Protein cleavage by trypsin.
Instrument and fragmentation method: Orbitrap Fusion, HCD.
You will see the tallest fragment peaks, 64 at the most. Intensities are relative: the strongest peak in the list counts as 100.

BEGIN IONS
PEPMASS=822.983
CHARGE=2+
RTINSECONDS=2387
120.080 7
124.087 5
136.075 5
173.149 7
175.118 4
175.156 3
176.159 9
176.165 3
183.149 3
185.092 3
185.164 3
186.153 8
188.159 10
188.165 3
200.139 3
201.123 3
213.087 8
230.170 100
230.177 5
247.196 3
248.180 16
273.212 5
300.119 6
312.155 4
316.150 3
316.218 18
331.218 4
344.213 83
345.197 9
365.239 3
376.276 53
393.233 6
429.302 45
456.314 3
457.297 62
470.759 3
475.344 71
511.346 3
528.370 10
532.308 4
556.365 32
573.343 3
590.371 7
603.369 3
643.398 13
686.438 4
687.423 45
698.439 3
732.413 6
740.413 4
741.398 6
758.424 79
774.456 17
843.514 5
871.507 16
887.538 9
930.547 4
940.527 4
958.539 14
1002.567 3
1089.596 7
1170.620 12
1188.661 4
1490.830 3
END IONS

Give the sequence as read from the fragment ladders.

Neutral mass 1643.951 Da (precursor m/z 822.983, 2+).

The y series goes from the C-terminus, and its starting value is water plus a proton (19.018):
y1 376.276: +357.258 = K(+229.16)
y2 475.344: +99.068 = V
y3 590.371: +115.027 = D
y4 687.423: +97.052 = P
y5 774.456: +87.033 = S
y6 887.538: +113.082 = L/I
y7 1002.567: +115.029 = D
y8 1089.596: +87.029 = S
y9 1188.661: +99.065 = V
The whole peptide (MH+) lies 456.30 above the last y ion, matching a gap that may be A + R, or L/I + N, or Q + V, after taking off the terminal +229.16 (this step gives no order)

From a start of one proton (1.007), the b ions read from the N-terminal end:
b1 344.213: +343.206 = N with the terminal +229.16
b2 457.297: +113.084 = L/I
b3 556.365: +99.068 = V
b4 643.398: +87.033 = S
b5 758.424: +115.026 = D
b6 871.507: +113.083 = L/I
b7 958.539: +87.032 = S
b9 1170.620: +212.081 = a gap that may be D + P (this step gives no order)
Going from the last b ion to the whole peptide (MH+ minus water): 456.33 = a gap that may be K(+229.16) + V (this step gives no order)

Sequence matched: [TMT6plex]-NLVSDLSPDVK[TMT6plex] (theoretical mass 1643.950 Da). Telling L from I takes more than these masses.

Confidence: confident
Ions assigned:
| m/z | ion |
|---|---|
| 185.092 | int. SP |
| 201.123 | int. LS |
| 213.087 | int. PD |
| 230.170 | intact tag |
| 300.119 | int. SPD |
| 312.155 | int. PDV |
| 316.150 | int. SDL |
| 316.218 | a1+ |
| 344.213 | b1+ |
| 376.276 | y1+ |
| 429.302 | a2+ |
| 457.297 | b2+ |
| 475.344 | y2+ |
| 528.370 | a3+ |
| 556.365 | b3+ |
| 573.343 | y3-NH3+ |
| 590.371 | y3+ |
| 643.398 | b4+ |
| 687.423 | y4+ |
| 740.413 | b5-H2O+ |
| 741.398 | b5-NH3+ |
| 758.424 | b5+ |
| 774.456 | y5+ |
| 843.514 | a6+ |
| 871.507 | b6+ |
| 887.538 | y6+ |
| 930.547 | a7+ |
| 940.527 | b7-H2O+ |
| 958.539 | b7+ |
| 1002.567 | y7+ |
| 1089.596 | y8+ |
| 1170.620 | b9+ |
| 1188.661 | y9+ |